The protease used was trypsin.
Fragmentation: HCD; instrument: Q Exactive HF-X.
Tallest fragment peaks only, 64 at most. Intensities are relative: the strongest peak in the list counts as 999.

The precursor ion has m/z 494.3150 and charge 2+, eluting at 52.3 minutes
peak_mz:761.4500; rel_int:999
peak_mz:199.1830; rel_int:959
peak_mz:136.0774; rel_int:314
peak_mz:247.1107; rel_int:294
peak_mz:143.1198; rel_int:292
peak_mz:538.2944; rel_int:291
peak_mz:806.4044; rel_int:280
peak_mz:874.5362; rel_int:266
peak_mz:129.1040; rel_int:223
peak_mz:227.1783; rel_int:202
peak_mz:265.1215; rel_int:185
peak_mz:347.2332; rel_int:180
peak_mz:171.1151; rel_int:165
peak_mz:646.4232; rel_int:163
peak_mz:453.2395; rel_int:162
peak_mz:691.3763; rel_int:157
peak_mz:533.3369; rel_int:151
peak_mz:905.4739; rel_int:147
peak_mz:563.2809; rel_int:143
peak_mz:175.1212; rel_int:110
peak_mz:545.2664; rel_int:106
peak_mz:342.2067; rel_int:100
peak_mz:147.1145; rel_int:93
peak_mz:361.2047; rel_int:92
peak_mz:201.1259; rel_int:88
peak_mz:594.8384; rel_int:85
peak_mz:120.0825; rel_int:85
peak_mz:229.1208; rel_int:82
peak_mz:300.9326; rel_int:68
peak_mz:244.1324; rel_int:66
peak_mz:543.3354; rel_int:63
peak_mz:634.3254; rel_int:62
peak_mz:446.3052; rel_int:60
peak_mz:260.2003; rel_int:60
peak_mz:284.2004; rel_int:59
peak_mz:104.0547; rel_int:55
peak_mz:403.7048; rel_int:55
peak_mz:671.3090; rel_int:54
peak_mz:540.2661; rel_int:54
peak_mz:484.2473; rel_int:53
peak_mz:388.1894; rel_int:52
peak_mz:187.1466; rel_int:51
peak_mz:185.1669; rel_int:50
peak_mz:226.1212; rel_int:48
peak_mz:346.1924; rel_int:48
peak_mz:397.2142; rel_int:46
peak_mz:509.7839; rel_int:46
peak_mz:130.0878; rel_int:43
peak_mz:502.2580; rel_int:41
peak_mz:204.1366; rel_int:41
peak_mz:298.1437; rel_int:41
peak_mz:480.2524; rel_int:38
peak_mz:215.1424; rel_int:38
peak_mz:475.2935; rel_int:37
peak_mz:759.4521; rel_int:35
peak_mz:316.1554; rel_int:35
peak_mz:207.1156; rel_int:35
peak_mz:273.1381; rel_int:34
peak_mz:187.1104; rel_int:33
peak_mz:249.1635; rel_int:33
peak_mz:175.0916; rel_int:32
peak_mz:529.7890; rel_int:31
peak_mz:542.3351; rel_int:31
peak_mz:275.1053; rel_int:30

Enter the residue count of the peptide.
Peptide length = 9 residues.

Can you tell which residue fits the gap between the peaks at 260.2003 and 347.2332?
With a residue mass of 87.0320, serine (S) matches the gap of 87.0329.

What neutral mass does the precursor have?
986.615 Da. Working: subtract the proton mass 1.00728 from the m/z, then multiply by 2.

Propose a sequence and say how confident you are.
1. IIDLSVSLK | confident

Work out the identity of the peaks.
mz,ion
129.1040,y1-H2O
130.0878,y1-NH3
147.1145,y1
187.1104,internal SV
199.1830,a2
201.1259,internal LS
215.1424,y4-NH3++
227.1783,b2
229.1208,internal ID
260.2003,y2
298.1437,internal DLS-H2O
316.1554,internal DLS
342.2067,b3
347.2332,y3
446.3052,y4
533.3369,y5
646.4232,y6
761.4500,y7
874.5362,y8

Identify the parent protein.
Cyclase family protein (KII88_04220, A0AB35FZK3, Leuconostoc gelidum), residues 3 to 11 (not unique: other genes encoding it, 1).